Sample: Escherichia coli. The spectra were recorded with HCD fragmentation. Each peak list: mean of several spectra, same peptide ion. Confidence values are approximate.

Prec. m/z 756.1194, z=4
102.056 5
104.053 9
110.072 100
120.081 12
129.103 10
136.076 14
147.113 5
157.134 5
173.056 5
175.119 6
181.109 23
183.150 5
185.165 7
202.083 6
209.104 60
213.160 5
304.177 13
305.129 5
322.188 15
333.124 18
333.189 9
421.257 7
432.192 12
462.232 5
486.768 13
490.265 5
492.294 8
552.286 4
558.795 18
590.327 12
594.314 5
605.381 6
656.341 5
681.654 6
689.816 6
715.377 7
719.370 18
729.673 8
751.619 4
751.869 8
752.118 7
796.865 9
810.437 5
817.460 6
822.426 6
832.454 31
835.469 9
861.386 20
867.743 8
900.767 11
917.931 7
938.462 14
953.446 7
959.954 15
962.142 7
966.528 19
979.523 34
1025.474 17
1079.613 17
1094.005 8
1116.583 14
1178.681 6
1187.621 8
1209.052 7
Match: HAIVAITEHMC[+57.0215]DVDELAHFIEKETGR
Conf.: 0.99
Modified residues: carbamidomethylation on C11
Explained intensity: 83%
Bond coverage: 21 of 25
Protein: ATP-dependent 6-phosphofructokinase isozyme 1 (pfkA, P0A796)
Residues: 216-241
Species: Escherichia coli
Order taken from the database: T7-E8, C11-D12, V13-D14, T24-G25
Peaks accounted for: immonium E = 102.056, immonium M = 104.053, immonium H = 110.072, immonium F = 120.081, y1 = 175.119, a2 = 181.109, int(IV-CO) = 185.165, b2 = 209.104, int(IV) = 213.160, b3-H2O = 304.177, b3 = 322.188, y3 = 333.189, b4 = 421.257, y4 = 462.232, b9++ = 486.768, y8++ = 490.265, b5 = 492.294, b10++ = 552.286, y9++ = 558.795, y5 = 590.327, y10++ = 594.314, b6 = 605.381, b18+++ = 681.654, b12++ = 689.816, y12++ = 715.377, y6 = 719.370, y18+++ = 729.673, prec-H2O++++ = 751.619, prec-NH3++++ = 751.869, prec-NH3++++ iso1 = 752.118, b14++ = 796.865, b8-H2O = 817.460, y14++ = 822.426, y7 = 832.454, b8 = 835.469, b15++ = 861.386, y22+++ = 867.743, y23+++ = 900.767, b16++ = 917.931, y24+++ = 938.462, b17++ = 953.446, y16++ = 959.954, y25+++ = 962.142, y8 = 979.523, y17++ = 1025.474, y18++ = 1094.005, y9 = 1116.583, y10 = 1187.621, y20++ = 1209.052